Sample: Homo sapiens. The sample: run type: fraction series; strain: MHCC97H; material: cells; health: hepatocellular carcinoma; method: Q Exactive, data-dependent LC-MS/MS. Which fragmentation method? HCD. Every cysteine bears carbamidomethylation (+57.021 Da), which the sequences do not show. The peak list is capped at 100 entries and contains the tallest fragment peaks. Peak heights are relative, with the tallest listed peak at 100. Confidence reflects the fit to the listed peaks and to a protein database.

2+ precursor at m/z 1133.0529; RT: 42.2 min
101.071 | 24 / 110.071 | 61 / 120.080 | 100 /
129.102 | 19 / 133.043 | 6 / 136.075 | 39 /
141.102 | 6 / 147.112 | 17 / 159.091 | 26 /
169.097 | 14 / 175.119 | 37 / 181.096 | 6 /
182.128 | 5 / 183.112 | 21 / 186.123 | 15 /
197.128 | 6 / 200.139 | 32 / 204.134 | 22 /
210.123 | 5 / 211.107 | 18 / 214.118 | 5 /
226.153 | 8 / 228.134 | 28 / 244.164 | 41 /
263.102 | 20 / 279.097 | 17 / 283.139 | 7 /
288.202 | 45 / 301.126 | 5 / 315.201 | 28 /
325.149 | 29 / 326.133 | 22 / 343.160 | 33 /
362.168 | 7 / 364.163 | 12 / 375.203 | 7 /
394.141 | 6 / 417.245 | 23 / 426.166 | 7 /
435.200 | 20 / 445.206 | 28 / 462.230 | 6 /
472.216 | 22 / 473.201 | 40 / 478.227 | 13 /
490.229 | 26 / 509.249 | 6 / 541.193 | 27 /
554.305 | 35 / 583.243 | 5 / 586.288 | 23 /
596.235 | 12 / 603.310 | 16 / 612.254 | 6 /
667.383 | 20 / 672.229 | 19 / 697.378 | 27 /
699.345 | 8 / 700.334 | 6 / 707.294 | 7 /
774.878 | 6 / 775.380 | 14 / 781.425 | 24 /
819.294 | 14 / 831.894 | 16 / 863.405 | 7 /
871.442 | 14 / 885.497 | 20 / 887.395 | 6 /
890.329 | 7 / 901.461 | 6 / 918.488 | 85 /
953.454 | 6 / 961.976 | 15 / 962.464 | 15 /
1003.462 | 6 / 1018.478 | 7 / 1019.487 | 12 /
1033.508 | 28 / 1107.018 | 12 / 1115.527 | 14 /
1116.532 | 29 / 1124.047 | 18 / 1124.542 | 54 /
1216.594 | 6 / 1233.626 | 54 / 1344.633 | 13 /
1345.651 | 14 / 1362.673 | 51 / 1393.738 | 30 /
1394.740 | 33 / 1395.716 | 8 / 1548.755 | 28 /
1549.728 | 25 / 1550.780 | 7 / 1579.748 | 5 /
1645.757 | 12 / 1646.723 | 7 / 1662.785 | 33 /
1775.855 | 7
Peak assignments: {"175.119": "y1", "288.202": "y2", "417.245": "y3", "554.305": "y4", "667.383": "y5", "781.425": "y6", "918.488": "y7", "1033.508": "y8", "1233.626": "y10", "1362.673": "y11", "1548.755": "y12", "774.878": "y12 2+", "1662.785": "y13", "831.894": "y13 2+", "1775.855": "y14", "961.976": "y15 2+", "1019.487": "y16 2+", "228.134": "b2", "343.160": "b3", "490.229": "b4", "603.310": "b5", "901.461": "y7-NH3", "1216.594": "y10-NH3", "1345.651": "y11-NH3", "1645.757": "y13-NH3", "953.454": "y15-NH3 2+", "210.123": "b2-H2O", "211.107": "b2-NH3", "325.149": "b3-H2O", "326.133": "b3-NH3", "472.216": "b4-H2O", "473.201": "b4-NH3", "586.288": "b5-NH3", "699.345": "b6-H2O", "700.334": "b6-NH3", "101.071": "a1", "200.139": "a2", "462.230": "a4", "1124.047": "precursor-H2O 2+", "1124.542": "precursor-NH3 2+", "263.102": "internal DF", "301.126": "internal NW", "362.168": "internal VDF", "375.203": "internal FLN", "110.071": "immonium H", "120.080": "immonium F", "159.091": "immonium W"}
Ranking: {"QVDFLNWEVTDHNLHELR": "99%"}
Explained intensity: 61%
From protein: U3 small nucleolar ribonucleoprotein protein IMP3 (IMP3, Q9NV31)
Precursor neutral mass: 2264.091 Da